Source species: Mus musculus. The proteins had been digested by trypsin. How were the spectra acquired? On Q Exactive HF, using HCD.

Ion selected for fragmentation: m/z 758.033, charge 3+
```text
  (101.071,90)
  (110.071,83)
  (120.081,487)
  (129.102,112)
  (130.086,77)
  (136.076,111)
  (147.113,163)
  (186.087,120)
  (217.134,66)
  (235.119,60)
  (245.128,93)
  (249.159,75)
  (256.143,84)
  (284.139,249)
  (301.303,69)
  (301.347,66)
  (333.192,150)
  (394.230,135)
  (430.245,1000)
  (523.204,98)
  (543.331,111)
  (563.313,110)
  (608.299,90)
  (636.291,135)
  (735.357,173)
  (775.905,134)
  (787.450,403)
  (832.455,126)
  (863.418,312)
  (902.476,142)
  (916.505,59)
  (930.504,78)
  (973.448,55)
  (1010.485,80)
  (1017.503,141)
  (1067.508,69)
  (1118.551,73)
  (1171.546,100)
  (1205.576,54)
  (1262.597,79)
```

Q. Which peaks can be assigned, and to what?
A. Q immonium (101.071) | H immonium (110.071) | F immonium (120.081) | y1-H2O (129.102) | y1-NH3 (130.086) | y1 (147.113) | b2 (186.087) | int. PF-CO (217.134) | int. PH (235.119) | int. PF (245.128) | int. PW-CO (256.143) | int. PW (284.139) | y2 (333.192) | y6 2+ (394.230) | y3 (430.245) | b5 (523.204) | y4 (543.331) | a6 (608.299) | b6 (636.291) | b7 (735.357) | y6 (787.450) | b8 (863.418) | y7 (902.476) | b9 (1010.485) | y8 (1017.503) | b10 (1067.508) | y9 (1118.551) | y10 (1205.576) | y11 (1262.597)

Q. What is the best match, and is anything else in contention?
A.
1) ANCPHIVQFGSTDDPFLPWK | 99%

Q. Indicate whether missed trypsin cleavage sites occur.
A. There are none.

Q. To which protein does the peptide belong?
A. Serine hydrolase RBBP9 (Rbbp9, O88851), residues 125 to 144.

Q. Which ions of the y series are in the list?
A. y1, y2, y3, y4, y6, y7, y8, y9, y10 and y11.